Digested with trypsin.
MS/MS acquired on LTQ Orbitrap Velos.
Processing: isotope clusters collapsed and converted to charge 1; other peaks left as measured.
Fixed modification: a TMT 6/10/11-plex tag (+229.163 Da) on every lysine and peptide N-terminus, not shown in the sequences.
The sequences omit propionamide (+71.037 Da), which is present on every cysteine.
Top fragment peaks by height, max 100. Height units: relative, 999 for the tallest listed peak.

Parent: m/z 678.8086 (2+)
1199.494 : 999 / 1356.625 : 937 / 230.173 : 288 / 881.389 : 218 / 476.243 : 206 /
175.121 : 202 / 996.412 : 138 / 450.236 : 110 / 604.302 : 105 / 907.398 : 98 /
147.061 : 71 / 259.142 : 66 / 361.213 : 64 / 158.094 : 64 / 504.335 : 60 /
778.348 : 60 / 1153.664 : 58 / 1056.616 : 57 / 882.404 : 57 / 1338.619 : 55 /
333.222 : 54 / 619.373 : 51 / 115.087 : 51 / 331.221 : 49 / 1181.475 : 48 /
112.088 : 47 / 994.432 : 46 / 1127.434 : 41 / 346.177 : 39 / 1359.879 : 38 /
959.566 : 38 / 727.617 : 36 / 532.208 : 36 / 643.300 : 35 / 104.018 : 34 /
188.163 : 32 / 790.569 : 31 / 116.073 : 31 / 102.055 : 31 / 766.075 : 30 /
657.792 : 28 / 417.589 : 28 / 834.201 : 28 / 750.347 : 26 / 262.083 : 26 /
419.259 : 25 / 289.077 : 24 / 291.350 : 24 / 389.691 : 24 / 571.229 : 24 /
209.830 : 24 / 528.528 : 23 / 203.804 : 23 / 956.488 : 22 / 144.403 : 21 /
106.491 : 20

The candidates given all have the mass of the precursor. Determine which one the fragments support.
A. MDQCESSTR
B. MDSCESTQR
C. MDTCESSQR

A
The number of matched b and y ions is 10 for A, 5 for B and 5 for C.

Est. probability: 0.99
What each peak is: 175.121 (y1) | 450.236 (y4) | 881.389 (y7) | 996.412 (y8) | 361.213 (b1) | 476.243 (b2) | 604.302 (b3) | 778.348 (b4) | 907.398 (b5) | 994.432 (b6) | 158.094 (y1-17) | 259.142 (y2-17) | 346.177 (y3-17) | 333.222 (a1) | 1356.625 (precursor) | 102.055 (E immonium) | 112.088 (R-17 immonium) | 230.173 (whole tag)